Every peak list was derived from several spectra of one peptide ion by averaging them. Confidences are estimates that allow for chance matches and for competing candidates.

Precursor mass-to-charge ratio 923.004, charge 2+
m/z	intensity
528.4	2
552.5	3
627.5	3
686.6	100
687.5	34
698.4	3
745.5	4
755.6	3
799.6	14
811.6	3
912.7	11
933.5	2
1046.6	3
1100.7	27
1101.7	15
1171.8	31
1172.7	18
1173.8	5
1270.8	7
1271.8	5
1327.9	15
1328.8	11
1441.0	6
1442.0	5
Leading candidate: WAM[Oxidation]LGVAGMLIPEVLTK - 75%; W[Oxidation]AMLGVAGMLIPEVLTK - 25%
Peak labels, taking the likeliest candidate:
- 686.6: y6
- 799.6: y7
- 912.7: y8
- 1100.7: y10
- 1171.8: y11
- 1270.8: y12
- 1327.9: y13
- 1441.0: y14
- 745.5: b7
- 933.5: b9
- 1046.6: b10
- 687.5: y6 isotope
- 1101.7: y10 isotope
- 1172.7: y11 isotope
- 1271.8: y12 isotope
- 1328.8: y13 isotope
- 1442.0: y14 isotope

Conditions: Species sampled: Zea mays. Ions fragmented via HCD. MS2 resolution: low (0.5 m/z tolerance).